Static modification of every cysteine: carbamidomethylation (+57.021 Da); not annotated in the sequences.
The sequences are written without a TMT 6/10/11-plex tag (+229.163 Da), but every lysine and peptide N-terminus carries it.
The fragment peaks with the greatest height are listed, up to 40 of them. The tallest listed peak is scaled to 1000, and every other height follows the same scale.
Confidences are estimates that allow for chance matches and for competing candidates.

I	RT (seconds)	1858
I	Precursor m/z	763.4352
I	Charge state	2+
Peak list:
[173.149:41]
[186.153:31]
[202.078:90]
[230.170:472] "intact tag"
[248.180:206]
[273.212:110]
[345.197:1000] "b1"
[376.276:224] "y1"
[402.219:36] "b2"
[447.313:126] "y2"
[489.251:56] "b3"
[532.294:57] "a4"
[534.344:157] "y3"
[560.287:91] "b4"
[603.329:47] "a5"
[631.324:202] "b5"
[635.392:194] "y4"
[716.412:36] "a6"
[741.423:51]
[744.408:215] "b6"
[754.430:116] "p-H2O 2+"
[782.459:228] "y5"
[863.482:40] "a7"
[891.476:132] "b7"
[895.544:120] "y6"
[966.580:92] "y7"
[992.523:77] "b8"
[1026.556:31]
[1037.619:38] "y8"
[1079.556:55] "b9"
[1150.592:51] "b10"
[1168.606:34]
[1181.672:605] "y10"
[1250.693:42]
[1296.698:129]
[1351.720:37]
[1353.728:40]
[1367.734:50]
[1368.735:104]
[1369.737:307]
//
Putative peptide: N(deam)GSAALFTSAK
Probability correct: 0.99
Modifications: deamidation on N1
Share of listed intensity explained: 77%
Cleavages seen: 10 of 10
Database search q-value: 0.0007

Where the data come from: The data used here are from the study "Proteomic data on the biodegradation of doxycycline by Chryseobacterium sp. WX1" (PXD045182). Sampled organism(s): Chryseobacterium sp. P567. Conditions of this sample: strain: WX1; material: cells; time: 24 h; medium: doxycycline degradation medium. The proteins had been digested by trypsin. Acquisition details: instrument Orbitrap Exploris 480, fragmentation HCD.